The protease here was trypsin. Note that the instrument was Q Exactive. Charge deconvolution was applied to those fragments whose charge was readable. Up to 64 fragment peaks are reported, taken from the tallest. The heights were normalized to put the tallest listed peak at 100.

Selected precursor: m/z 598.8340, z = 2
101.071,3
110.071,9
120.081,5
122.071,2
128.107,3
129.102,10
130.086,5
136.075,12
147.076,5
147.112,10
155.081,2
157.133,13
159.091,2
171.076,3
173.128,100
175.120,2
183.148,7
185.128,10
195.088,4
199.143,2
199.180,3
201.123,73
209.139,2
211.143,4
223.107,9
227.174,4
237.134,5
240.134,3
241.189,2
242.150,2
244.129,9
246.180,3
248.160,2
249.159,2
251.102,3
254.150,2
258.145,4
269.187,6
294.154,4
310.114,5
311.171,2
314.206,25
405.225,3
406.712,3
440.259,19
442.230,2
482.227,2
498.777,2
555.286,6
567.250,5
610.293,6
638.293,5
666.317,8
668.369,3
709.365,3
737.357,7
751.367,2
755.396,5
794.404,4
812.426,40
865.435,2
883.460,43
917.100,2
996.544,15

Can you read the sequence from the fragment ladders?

Precursor m/z = 598.8340, charge = 2+, neutral mass = 1195.653 Da.

y ions read from the C-terminal end; the starting point is water plus a proton (19.018):
y1 147.112: +128.094 = K
y2 246.180: +99.068 = V
y4 440.259: +194.079 = maybe G + H; order not shown
y5 555.286: +115.027 = D
y6 668.369: +113.083 = L/I
y7 755.396: +87.027 = S
y8 812.426: +57.030 = G
y9 883.460: +71.034 = A
y10 996.544: +113.084 = L/I
What is left from the last y ion to MH+: 200.12 = maybe L/I + S, or T + V; order not shown

Reading the b ions from the N-terminus, with a proton (1.007) as the start:
b2 201.123: +200.116 = maybe L/I + S, or T + V; order not shown
b3 314.206: +113.083 = L/I

Partial sequence: {200.116}LAGSLD{194.079}VK. Read L as L or I.

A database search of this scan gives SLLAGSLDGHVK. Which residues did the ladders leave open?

- SL: calculated 200.116, observed 200.116
- GH: calculated 194.080, observed 194.079
Its calculated mass is 1195.656 Da, and the precursor gives 1195.653.

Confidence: almost certain
Fragment matches: 110.07 -> immonium H, 129.10 -> y1-H2O, 130.09 -> y1-NH3, 147.11 -> y1, 157.13 -> int LA-CO, 173.13 -> a2, 185.13 -> int LA, 195.09 -> int GH, 199.18 -> int LL-CO, 201.12 -> b2, 209.14 -> int HV-CO, 227.17 -> int LL, 237.13 -> int HV, 240.13 -> int GSL-H2O, 242.15 -> int LAG, 246.18 -> y2, 258.15 -> int GSL, 294.15 -> int GHV, 310.11 -> int DGH, 314.21 -> b3, 406.71 -> y8(2+), 440.26 -> y4, 442.23 -> y9(2+), 498.78 -> y10(2+), 555.29 -> y5, 668.37 -> y6, 755.40 -> y7, 794.40 -> y8-H2O, 812.43 -> y8, 883.46 -> y9, 996.54 -> y10